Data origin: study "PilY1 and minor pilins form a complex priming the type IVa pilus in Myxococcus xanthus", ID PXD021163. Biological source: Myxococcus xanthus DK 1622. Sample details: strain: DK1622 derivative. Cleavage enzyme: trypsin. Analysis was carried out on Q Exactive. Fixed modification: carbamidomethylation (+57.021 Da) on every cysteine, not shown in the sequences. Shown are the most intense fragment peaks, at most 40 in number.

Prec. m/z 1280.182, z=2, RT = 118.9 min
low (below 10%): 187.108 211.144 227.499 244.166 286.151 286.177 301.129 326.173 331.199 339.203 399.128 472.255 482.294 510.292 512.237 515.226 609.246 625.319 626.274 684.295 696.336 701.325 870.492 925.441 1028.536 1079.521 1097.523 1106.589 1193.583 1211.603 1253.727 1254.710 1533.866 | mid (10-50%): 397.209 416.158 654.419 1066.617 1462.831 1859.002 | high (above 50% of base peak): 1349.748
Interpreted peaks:
b2: 187.108
int IP: 211.144
y2: 244.166
b3: 286.177
int WN: 301.129
int PDL: 326.173
y3: 331.199
int PDLA: 397.209
int WND: 416.158
b4: 472.255
int PDLAI: 510.292
int VWND: 515.226
y6: 654.419
b6-NH3: 684.295
int PWPVSE: 696.336
b6: 701.325
y8: 870.492
y10: 1066.617
b10-H2O: 1079.521
b10: 1097.523
b11-NH3: 1193.583
y12: 1349.748
y13: 1462.831
y14: 1533.866
Proposed peptide: SVVWNDPDLAIPWPVSEPLLSPK - 99%
PTMs: none | Elemental formula: C121H183N27O34 | Monoisotopic mass: 2558.3421 Da | Share of listed intensity explained: 80% | Bond coverage: 12 of 22 | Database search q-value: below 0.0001 | Source protein: dTDP-4-dehydrorhamnose 3,5-epimerase (rfbC, Q1D3J5) | Taxon: Myxococcus xanthus